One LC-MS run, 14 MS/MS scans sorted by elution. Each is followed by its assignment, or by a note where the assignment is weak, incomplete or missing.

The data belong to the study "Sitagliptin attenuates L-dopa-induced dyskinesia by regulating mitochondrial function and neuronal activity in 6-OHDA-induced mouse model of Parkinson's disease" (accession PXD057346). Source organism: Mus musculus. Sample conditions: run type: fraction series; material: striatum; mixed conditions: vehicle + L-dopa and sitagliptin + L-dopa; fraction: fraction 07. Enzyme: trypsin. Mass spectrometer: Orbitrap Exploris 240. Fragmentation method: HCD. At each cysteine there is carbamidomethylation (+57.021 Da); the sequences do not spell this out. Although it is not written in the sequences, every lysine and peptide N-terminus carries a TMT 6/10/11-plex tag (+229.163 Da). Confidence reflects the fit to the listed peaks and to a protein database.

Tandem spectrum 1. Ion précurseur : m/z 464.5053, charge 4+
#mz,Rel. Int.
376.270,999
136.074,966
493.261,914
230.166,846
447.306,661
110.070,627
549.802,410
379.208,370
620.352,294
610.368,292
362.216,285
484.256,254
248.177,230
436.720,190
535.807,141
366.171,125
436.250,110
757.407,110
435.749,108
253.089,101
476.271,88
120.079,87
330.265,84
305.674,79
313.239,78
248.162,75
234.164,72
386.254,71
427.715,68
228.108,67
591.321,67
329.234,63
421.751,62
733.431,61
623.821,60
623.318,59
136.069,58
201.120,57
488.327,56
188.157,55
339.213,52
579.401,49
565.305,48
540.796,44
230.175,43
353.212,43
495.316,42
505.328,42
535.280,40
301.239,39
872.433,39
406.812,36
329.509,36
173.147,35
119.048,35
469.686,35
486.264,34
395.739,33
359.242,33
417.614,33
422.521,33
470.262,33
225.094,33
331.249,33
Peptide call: unassigned

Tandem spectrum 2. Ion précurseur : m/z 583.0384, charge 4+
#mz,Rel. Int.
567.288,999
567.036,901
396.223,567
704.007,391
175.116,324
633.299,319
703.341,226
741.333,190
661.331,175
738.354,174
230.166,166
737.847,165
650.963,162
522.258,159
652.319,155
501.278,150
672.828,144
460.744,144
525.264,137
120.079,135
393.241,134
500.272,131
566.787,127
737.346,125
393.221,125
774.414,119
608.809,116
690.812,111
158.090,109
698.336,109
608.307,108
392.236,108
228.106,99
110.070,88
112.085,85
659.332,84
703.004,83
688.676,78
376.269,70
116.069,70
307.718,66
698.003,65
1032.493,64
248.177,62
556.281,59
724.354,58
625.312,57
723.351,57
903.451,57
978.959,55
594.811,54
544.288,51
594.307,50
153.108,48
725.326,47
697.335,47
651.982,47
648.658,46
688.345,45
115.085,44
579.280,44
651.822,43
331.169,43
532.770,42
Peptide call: no peptide assigned

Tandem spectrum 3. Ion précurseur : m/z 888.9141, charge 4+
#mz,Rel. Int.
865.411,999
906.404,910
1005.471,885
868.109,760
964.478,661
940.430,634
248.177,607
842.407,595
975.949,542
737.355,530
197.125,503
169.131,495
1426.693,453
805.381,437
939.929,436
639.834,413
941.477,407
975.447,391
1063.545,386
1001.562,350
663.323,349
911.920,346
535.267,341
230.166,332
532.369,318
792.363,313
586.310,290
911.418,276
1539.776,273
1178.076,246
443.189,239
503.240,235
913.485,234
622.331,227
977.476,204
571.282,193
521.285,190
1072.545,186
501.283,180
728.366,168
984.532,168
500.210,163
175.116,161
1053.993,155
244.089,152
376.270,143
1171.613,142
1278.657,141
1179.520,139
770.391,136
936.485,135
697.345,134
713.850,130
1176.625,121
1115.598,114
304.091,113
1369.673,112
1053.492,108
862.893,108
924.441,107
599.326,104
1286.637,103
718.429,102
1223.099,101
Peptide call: unknown

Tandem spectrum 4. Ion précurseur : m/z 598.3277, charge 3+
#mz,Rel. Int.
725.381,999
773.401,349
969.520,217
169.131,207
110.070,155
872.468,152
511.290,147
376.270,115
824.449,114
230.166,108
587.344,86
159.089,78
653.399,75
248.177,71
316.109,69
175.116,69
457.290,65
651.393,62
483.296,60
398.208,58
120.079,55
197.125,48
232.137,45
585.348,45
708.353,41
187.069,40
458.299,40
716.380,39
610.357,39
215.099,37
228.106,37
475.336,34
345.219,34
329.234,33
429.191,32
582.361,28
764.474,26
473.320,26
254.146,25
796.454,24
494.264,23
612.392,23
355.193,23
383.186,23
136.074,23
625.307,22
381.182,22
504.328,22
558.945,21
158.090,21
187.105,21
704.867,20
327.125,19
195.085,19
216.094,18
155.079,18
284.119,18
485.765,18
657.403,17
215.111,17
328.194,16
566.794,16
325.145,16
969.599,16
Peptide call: not identified

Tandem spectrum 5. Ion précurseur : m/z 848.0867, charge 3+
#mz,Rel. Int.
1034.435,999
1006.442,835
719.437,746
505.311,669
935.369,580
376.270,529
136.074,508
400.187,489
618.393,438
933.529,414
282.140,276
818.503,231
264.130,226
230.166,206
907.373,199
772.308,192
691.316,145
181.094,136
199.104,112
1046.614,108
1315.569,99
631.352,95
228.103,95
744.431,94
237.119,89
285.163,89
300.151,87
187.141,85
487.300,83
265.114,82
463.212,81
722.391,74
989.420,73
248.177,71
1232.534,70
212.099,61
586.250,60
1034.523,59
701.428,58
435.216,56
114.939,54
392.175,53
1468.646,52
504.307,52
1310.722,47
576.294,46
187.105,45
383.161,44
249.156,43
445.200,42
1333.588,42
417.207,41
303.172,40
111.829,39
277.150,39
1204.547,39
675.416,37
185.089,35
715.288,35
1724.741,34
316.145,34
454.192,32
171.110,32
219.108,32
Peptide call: not identified

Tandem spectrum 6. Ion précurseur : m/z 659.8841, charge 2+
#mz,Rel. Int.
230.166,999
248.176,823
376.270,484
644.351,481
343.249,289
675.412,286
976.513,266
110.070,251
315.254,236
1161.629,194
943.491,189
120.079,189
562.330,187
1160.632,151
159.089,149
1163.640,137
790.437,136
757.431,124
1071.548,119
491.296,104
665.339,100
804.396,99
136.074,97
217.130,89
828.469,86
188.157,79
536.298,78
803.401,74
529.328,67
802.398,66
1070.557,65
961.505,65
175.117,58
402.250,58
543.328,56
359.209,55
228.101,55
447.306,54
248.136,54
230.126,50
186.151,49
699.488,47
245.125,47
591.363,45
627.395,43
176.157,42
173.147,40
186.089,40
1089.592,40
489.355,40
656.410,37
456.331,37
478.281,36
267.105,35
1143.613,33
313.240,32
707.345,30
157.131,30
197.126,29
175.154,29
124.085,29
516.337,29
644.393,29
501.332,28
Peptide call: LWDIADK
Confidence: 0.45
Runners-up: IWDLADK 0.45
These differ only by I and L, which have the same mass.
Marked peaks (first sequence):
y1: 376.270
y2: 491.296
y3: 562.330
y4: 675.412
y5: 790.437
y6: 976.513
b1: 343.249
b2: 529.328
b3: 644.351
b4: 757.431
b5: 828.469
b6: 943.491
a1: 315.254
a2: 501.332
immonium W: 159.089
tag ion: 230.166

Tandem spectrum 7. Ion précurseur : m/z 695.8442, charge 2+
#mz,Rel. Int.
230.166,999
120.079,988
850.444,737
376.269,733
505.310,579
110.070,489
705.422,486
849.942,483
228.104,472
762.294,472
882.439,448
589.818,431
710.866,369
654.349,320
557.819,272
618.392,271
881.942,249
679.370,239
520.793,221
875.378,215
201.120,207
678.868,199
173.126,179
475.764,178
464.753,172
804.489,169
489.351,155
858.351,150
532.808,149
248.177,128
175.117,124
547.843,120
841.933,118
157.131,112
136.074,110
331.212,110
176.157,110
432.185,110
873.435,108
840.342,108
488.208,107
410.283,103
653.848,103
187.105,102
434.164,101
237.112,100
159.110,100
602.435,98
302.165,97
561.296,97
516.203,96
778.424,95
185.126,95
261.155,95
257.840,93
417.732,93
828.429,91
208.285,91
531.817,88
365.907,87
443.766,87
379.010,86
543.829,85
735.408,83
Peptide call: not identified

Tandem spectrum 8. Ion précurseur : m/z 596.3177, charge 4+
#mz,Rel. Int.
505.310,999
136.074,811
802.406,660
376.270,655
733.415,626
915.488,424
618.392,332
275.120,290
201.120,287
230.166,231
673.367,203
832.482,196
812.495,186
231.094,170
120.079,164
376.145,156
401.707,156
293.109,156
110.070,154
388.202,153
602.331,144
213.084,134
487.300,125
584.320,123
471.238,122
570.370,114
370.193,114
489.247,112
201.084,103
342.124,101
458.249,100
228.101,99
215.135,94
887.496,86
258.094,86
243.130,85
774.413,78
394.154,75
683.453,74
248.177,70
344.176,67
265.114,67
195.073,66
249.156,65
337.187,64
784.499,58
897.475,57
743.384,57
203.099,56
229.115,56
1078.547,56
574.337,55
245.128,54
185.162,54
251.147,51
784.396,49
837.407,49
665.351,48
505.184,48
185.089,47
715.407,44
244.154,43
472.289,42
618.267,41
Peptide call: not identified

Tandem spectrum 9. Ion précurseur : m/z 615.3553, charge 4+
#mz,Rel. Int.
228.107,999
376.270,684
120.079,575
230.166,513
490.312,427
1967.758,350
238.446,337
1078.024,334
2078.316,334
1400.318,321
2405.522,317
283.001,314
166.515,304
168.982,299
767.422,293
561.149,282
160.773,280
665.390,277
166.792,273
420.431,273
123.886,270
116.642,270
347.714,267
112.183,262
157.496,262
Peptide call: none found

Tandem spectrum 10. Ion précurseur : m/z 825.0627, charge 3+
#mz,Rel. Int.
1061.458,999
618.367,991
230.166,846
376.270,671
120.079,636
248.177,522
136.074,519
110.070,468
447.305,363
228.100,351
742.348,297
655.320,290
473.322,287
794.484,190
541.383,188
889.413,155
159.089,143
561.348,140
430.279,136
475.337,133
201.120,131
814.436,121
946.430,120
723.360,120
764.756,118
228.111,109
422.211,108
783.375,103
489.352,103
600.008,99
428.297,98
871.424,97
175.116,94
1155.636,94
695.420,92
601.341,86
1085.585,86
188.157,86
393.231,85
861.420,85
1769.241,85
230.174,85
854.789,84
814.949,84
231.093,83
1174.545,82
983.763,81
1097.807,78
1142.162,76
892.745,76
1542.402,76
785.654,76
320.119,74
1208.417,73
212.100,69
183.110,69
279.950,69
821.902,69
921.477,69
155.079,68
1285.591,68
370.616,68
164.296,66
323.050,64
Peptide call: none found

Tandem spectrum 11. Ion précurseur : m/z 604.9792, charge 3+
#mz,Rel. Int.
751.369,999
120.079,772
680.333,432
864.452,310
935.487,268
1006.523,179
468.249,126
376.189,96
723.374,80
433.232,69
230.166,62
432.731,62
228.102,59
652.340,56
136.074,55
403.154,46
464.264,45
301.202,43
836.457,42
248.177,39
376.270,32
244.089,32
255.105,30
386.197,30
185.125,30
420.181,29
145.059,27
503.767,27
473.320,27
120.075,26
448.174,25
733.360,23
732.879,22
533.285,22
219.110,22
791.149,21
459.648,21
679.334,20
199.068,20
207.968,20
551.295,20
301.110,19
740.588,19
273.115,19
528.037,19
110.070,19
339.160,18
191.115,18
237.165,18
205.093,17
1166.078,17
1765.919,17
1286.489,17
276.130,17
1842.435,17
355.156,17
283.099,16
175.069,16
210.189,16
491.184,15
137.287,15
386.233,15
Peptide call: none found

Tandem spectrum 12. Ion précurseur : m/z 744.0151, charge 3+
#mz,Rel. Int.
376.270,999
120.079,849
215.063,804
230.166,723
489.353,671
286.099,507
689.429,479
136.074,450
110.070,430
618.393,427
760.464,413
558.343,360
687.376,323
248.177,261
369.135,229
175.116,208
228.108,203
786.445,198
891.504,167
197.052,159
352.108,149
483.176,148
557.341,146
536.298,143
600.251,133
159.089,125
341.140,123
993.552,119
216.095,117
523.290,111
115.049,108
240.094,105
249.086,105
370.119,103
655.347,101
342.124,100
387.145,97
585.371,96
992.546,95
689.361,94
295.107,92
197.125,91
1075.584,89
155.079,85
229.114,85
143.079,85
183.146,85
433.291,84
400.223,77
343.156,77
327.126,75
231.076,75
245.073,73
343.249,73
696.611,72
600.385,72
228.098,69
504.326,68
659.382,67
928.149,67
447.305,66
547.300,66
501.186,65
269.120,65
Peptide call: no peptide assigned

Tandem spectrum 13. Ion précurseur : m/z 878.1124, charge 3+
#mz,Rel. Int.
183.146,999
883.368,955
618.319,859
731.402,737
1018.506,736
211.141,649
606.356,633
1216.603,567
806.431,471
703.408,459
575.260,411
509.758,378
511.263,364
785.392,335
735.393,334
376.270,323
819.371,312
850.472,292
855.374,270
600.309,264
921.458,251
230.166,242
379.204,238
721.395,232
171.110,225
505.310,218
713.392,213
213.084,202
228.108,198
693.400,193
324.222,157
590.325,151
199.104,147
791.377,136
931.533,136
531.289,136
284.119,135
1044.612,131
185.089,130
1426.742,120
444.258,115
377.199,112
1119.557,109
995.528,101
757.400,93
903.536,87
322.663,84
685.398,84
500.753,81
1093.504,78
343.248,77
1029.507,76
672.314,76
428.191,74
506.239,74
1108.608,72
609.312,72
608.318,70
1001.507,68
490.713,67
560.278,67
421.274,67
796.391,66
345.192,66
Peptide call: unknown

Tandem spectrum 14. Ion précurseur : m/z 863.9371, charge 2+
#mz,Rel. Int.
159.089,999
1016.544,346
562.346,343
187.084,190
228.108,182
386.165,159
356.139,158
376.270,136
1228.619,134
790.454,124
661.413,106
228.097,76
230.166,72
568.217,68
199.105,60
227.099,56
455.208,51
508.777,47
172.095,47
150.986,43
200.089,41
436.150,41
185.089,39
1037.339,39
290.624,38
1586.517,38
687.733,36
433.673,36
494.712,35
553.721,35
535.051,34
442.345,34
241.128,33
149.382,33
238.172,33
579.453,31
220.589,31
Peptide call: unidentified